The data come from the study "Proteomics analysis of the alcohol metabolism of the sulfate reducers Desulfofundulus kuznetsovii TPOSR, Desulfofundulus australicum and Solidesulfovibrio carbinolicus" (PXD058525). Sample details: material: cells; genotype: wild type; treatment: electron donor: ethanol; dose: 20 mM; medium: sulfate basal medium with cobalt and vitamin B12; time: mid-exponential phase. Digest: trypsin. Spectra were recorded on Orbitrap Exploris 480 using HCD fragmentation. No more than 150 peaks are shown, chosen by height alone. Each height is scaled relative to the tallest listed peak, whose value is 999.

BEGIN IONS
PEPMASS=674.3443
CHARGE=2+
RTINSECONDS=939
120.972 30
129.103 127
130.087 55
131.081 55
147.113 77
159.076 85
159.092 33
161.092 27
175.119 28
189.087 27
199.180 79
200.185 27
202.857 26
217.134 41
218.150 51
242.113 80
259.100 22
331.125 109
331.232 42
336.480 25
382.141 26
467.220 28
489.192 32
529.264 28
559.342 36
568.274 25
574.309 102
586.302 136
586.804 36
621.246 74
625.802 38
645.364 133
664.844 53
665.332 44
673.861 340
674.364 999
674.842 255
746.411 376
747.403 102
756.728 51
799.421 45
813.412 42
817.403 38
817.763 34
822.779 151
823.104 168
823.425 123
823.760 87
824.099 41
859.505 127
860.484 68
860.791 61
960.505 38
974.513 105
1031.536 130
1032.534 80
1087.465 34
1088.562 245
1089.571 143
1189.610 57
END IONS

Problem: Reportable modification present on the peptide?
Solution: Nope.

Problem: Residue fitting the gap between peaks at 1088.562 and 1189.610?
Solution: Spacing 101.048 -> threonine (T), residue mass 101.048.

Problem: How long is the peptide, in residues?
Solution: Residues: 14.

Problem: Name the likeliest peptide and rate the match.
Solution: {"ASTGGDITANELAK": "high"}

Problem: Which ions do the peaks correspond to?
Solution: 129.103 (y1-H2O), 130.087 (y1-NH3), 131.081 (a2), 147.113 (y1), 159.076 (b2), 161.092 (ST-CO internal), 189.087 (ST internal), 218.150 (y2), 242.113 (b3-H2O), 331.125 (TGGD internal), 331.232 (y3), 489.192 (b6), 574.309 (y5), 586.302 (y12-H2O 2+), 586.804 (y12-H2O 2+ M+1), 645.364 (y6), 665.332 (precursor-H2O 2+), 746.411 (y7), 859.505 (y8), 974.513 (y9), 1031.536 (y10), 1032.534 (y10 M+1), 1088.562 (y11), 1089.571 (y11 M+1), 1189.610 (y12)

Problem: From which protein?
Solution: Tail tape measure protein (C3Y92_13895, A0A4P6HNM6, Solidesulfovibrio carbinolicus), residues 222 to 235.

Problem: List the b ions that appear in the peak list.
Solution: b2 and b6.

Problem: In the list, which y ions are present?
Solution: y1, y2, y3, y5, y6, y7, y8, y9, y10, y11 and y12.